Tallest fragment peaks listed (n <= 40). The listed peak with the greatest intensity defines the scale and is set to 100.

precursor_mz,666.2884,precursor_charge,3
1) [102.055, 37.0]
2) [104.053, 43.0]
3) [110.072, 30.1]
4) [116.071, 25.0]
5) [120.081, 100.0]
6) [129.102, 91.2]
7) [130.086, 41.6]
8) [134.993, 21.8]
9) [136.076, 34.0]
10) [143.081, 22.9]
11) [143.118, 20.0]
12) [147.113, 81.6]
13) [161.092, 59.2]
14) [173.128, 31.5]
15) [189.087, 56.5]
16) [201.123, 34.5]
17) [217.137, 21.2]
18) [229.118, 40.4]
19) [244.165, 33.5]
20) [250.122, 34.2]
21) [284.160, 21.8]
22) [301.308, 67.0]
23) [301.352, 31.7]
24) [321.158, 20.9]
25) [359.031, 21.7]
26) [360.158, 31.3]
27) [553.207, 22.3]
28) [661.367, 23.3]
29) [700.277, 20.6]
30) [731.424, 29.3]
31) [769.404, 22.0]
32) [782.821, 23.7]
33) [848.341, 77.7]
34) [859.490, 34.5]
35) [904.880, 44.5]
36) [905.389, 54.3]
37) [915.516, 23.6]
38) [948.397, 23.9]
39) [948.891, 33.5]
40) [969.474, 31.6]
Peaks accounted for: 102.055: Imm-E; 104.053: Imm-M; 120.081: Imm-F; 129.102: y1-H2O; 130.086: y1-NH3; 147.113: y1; 161.092: a2; 173.128: internal SL-CO; 189.087: b2; 201.123: internal SL; 250.122: y2; 284.160: b3-H2O; 321.158: y3; 553.207: y5; 700.277: y6; 782.821: y13²⁺; 848.341: y14²⁺; 904.880: y15²⁺; 905.389: y15²⁺+i; 948.397: y16²⁺; 948.891: y16²⁺+i
Best hit: TSLMERFTDDTFCEACK (confidence 99%)
Error: +2.9 ppm | Explained intensity: 63% | Protein match: Ras-related protein Rab-12 (Rab12, P35283) | Species: Mus musculus | Measured neutral mass: 1995.843 Da | Stretches of unproven order: E5-T11, C13-E14

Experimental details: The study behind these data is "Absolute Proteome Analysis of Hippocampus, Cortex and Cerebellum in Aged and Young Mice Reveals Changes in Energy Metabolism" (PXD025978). Source organism: Mus musculus. Brain regions lysed in SDS; MED FASP digestion with LysC then trypsin without cysteine alkylation; LC-MS/MS on Q Exactive HF; MaxQuant analysis with total protein approach quantification. Experimental condition: strain: C57BL/10J; extract: SDS lysate, MED FASP LysC and trypsin digest. Protein digestion was performed with trypsin. The peptide ions were fragmented by HCD; the mass spectrometer was Q Exactive HF.